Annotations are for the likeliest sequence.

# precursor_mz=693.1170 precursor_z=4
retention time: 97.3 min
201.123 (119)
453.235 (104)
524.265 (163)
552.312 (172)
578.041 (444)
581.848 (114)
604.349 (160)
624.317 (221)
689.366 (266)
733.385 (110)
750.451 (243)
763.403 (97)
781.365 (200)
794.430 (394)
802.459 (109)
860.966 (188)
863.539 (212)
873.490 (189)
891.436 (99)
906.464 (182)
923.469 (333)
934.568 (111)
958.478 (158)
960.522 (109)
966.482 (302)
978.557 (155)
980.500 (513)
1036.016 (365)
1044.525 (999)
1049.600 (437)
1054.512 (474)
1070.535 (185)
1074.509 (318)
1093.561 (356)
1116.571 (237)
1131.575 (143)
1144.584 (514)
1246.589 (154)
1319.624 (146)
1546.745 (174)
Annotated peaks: 624.32 [y5], 794.43 [y7], 923.47 [y8], 1054.51 [y9], 1319.62 [y11], 1546.75 [y13], 966.48 [y16++], 1044.53 [y18++], 1144.58 [y20++], 763.40 [y20+++], 201.12 [b2], 453.24 [y8-H2O++], 1036.02 [y18-NH3++]
Proposed peptide: SLAPLTVGVQEKLNHQMEGLAFQMK, fairly high
Calculated mass: 2768.4353 Da; Precursor mass error: +1.3 ppm; Bond coverage: 10 of 24; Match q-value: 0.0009; Protein match: Apolipoprotein A-IV (Apoa4, P06728)

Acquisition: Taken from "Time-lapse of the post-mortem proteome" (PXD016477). Organism(s): Mus musculus. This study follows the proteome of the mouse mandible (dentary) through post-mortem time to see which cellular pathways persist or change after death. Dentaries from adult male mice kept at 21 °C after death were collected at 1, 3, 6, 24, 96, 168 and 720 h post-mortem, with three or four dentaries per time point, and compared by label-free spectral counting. Dentaries cleaned, crushed, HCl-demineralised; pellet resuspended in ammonium bicarbonate/DTT/urea, trypsin digested; nano-LC C18 120 min gradient on Q Exactive, DDA top-10, label-free spectral counting. Sample conditions: strain: CBB6F1; material: mandible (dentary); genotype: wild type; treatment: post-mortem at 21 °C; time: 24 h post-mortem. The digest was prepared with trypsin. MS used: Q Exactive.